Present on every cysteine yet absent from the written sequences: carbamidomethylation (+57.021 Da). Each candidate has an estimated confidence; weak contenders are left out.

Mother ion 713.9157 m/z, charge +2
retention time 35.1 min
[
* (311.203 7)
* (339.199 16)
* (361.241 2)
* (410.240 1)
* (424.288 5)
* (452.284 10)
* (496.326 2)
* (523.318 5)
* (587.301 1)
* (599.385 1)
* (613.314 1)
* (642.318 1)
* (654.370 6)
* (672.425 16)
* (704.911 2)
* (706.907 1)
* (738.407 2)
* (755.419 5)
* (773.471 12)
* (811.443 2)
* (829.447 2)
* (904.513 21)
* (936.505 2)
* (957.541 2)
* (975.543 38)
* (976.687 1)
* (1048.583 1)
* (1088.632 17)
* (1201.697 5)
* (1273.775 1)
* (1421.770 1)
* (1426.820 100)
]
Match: PGALIAMTPTITLK, fairly confident, 90%
Modifications: none | Monoisotopic mass: 1425.8265 Da | Precursor error: -6.8 ppm | Source protein: Altered inheritance of mitochondria protein 24, mitochondrial (PDIGIT_LOCUS6868, A0A9W4UDP7) | Species: Periconia digitata | Order not shown by the fragments: P1-A3, P9-I11, T12-K14
Peak identities: 1426.820 -> precursor, 975.543 -> y9, 904.513 -> y8, 1088.632 -> y10, 339.199 -> b4, 672.425 -> y6, 773.471 -> y7, 452.284 -> b5, 654.370 -> b7, 523.318 -> b6, 1201.697 -> y11, 424.288 -> a5, 755.419 -> b8, 361.241 -> y3, 704.911 -> precursor-H2O++, 957.541 -> y9-H2O, 1048.583 -> b11-H2O

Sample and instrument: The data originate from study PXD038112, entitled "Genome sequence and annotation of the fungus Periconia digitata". Sample species: Periconia digitata. The proteins underwent trypsin digestion. Instrument used: timsTOF Pro.